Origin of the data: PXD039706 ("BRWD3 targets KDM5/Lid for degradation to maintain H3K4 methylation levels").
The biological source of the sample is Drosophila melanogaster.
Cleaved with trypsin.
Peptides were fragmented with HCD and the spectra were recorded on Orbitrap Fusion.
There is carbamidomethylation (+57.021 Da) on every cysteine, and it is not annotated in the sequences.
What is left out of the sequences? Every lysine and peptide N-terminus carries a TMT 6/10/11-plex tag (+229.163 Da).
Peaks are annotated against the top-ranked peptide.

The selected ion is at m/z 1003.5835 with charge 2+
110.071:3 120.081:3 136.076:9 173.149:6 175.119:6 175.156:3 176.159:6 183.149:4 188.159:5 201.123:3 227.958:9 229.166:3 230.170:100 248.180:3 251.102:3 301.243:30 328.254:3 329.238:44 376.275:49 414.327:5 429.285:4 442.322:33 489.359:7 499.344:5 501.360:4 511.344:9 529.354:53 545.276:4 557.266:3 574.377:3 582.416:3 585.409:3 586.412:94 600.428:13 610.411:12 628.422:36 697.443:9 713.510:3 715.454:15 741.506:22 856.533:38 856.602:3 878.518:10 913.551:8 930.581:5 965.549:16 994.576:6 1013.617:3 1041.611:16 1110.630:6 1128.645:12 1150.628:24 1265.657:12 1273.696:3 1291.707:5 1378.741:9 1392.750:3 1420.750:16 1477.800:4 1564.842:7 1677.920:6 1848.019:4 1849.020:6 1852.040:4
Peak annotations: 376.275 y1 +K; 489.359 y2 +L; 586.412 y3 +P; 715.454 y4 +E; 878.518 y5 +Y; 965.549 y6 +S; 1150.628 y8 +GQ; 1265.657 y9 +D; 1378.741 y10 +I; 1477.800 y11 +V; 1564.842 y12 +S; 1677.920 y13 +L; 329.238 b1 +V; 442.322 b2 +L; 529.354 b3 +S; 628.422 b4 +V; 741.506 b5 +I; 856.533 b6 +D; 913.551 b7 +G; 1041.611 b8 +Q; 1128.645 b9 +S; 1291.707 b10 +Y; 1420.750 b11 +E; 697.443 y4-H2O; 511.344 b3-H2O; 610.411 b4-H2O; 1110.630 b9-H2O; 1273.696 b10-H2O; 301.243 a1; 414.327 a2; 501.360 a3; 600.428 a4; 713.510 a5; 1013.617 a8; 1392.750 a11; 994.576 prec-H2O++; 201.123 internal-LS; 251.102 internal-SY; 136.076 imm(Y); 230.170 cleaved tag
Possible peptides:
- VLSVIDGQSYEPLK: confident, 99%
PTMs: only the fixed ones | Precursor error: +1.2 ppm | Matched intensity: 88% | Bond coverage: 13 of 13 | Protein: 26S proteasome non-ATPase regulatory subunit 1 (Rpn2, Q9V3P6) | Position in protein: 958-971 | Species: Drosophila melanogaster | Precursor neutral mass: 2005.152 Da | Stretches of unproven order: none